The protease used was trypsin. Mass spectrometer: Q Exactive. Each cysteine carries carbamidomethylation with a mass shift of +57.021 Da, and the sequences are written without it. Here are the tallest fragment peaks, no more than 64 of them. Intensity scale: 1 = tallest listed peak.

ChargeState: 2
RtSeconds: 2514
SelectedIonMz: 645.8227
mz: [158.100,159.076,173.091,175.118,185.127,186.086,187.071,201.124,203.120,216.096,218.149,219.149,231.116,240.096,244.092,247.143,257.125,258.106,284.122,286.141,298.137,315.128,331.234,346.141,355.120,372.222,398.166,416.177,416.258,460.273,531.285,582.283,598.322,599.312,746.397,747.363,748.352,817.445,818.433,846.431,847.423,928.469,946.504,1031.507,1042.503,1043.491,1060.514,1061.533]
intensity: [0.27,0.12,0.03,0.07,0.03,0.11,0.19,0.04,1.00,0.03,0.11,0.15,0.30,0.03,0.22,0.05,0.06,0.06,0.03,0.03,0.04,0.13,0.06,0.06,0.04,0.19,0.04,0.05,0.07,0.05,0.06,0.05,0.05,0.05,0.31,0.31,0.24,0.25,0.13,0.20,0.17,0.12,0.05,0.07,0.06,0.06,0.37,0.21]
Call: MVDQATGQELAK
P(correct): 99%
Mods: none | Mass error: +1.8 ppm | Cleavages seen: 7 of 11 | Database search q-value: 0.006 | Observed mass: 1289.631 Da
Fragment assignments:
159.076 TG internal
173.091 AT internal
185.127 LA internal
186.086 GQ internal
201.124 y2-NH3
203.120 a2
216.096 DQ-CO internal
218.149 y2
231.116 b2
240.096 QE-H2O internal
244.092 DQ internal
258.106 QE internal
315.128 DQA internal
331.234 y3
346.141 b3
416.177 DQAT internal
460.273 y4
746.397 y7
817.445 y8
928.469 y9-NH3
1042.503 y10-H2O
1043.491 y10-NH3
1060.514 y10